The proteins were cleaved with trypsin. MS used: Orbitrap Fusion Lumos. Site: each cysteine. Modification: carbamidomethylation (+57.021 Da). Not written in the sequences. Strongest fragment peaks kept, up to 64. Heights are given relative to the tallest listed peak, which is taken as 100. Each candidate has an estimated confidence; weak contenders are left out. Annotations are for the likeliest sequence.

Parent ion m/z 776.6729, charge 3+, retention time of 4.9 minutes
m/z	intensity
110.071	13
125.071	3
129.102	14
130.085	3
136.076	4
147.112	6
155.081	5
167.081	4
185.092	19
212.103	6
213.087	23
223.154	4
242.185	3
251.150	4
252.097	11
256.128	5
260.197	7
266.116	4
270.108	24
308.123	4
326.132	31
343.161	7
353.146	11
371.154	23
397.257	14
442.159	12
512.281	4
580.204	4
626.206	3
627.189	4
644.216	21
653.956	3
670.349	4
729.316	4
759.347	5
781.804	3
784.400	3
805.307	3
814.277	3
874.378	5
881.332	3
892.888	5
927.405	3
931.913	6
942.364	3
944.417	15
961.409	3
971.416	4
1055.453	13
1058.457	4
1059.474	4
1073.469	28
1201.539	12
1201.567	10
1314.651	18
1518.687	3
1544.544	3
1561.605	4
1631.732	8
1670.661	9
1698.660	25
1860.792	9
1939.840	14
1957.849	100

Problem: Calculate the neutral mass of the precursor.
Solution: With 1.00728 as the proton mass, (m/z − 1.00728) × 3 = 2326.997 Da.

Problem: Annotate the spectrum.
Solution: y1 +K at 147.112, y2 +I at 260.197, y3 +H at 397.257, y4 +D at 512.281, y6 +SA at 670.349, y7 +N at 784.400, y8 +C at 944.417, y9 +E at 1073.469, y10 +K at 1201.567, y11 +I at 1314.651, y14 +DSD at 1631.732, y16 +ND at 1860.792, y17 +P at 1957.849, y19++ +GT at 1058.457, b2 +DP at 213.087, b3 +G at 270.108, b4 +T at 371.154, y1-H2O at 129.102, y1-NH3 at 130.085, y2-H2O at 242.185, y8-NH3 at 927.405, y9-H2O at 1055.453, y17-H2O at 1939.840, b3-H2O at 252.097, b4-H2O at 353.146, b9-H2O at 881.332, a2 at 185.092, a4 at 343.161, internal PG at 155.081, internal PN at 212.103, internal HI-CO at 223.154, internal HI at 251.150, internal PGT at 256.128, internal PNDD at 442.159, internal PNDDSD at 644.216, imm(H) at 110.071

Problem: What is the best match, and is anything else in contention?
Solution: DPGTPNDDSDIKECNSADHIK
Estimated confidence: high
Other contenders: none

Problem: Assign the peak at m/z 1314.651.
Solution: Ion: y11. m/z: 1314.651. Corresponds to the last 11 residues (IKECNSADHIK), charge 1+.

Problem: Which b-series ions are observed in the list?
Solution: b2, b3 and b4.